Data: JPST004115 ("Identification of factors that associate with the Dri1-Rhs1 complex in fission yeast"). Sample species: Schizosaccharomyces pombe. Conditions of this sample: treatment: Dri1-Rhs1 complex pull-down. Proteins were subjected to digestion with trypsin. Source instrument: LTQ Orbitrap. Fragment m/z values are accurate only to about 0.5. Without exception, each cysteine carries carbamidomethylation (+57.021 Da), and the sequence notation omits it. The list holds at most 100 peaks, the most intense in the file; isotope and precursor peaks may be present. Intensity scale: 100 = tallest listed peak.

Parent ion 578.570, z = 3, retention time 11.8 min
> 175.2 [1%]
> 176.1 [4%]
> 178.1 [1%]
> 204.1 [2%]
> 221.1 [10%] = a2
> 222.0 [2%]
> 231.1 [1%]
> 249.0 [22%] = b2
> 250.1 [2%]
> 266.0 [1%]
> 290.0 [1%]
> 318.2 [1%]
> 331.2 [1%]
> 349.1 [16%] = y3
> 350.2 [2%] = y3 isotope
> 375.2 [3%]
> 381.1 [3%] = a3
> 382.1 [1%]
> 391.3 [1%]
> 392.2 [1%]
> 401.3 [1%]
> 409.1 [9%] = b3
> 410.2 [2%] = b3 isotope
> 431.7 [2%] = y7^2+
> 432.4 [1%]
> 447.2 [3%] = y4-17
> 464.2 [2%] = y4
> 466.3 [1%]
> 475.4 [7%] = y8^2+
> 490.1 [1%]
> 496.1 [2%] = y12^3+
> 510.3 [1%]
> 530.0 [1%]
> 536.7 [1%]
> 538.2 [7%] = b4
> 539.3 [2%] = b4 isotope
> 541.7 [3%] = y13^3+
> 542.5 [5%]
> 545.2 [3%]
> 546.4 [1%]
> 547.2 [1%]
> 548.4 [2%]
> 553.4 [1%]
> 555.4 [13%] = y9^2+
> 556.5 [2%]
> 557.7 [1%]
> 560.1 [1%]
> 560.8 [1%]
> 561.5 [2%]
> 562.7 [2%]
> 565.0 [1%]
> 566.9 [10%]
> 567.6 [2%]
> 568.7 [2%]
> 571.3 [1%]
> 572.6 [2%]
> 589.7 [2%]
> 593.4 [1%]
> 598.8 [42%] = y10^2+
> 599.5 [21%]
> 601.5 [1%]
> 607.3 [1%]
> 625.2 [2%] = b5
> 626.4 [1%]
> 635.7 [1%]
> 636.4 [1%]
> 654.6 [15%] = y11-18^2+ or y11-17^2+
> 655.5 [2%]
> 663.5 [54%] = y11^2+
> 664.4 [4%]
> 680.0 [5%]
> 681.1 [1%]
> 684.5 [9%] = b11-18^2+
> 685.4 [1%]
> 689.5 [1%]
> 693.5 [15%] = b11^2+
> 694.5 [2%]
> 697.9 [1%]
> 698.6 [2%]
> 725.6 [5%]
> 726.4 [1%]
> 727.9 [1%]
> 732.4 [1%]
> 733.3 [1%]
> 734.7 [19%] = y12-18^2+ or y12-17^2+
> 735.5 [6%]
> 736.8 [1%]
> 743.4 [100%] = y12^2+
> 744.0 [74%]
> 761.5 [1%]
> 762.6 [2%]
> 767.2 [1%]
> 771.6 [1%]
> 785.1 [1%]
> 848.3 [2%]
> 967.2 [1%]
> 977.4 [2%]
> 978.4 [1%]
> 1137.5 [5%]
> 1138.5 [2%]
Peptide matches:
1. [Gln->pyro-Glu]-QHCESCSIREDSSR - 0.99
Mods: cyclisation to pyroglutamate on the N-terminus
Intensity explained: 62%
Backbone bonds with an ion: 9 of 13
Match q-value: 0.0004
Measured neutral mass: 1732.688 Da